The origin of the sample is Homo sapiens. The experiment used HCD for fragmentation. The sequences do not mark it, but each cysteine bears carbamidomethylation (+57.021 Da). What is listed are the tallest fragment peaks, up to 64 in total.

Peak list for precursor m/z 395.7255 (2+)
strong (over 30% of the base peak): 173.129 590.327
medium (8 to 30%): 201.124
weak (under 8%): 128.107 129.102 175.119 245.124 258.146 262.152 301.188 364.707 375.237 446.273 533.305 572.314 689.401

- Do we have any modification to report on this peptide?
  No, none to report.

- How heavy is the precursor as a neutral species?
  First m/z − 1.00728, then × 2: 789.436 Da.

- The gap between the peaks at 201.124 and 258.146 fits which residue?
  The spacing of 57.022 matches glycine (G), whose residue mass is 57.021.

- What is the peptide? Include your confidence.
  #1 TVGSAISR (99%)

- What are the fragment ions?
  {"a_2": 173.129, "y_1": 175.119, "b_2": 201.124, "y_2-NH3": 245.124, "b_3": 258.146, "y_2": 262.152, "y_3": 375.237, "y_4": 446.273, "y_5": 533.305, "y_6-H2O": 572.314, "y_6": 590.327, "y_7": 689.401}

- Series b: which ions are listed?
  b2 and b3.

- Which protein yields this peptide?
  Tumor protein D54 (TPD52L2, O43399), residues 146 to 153.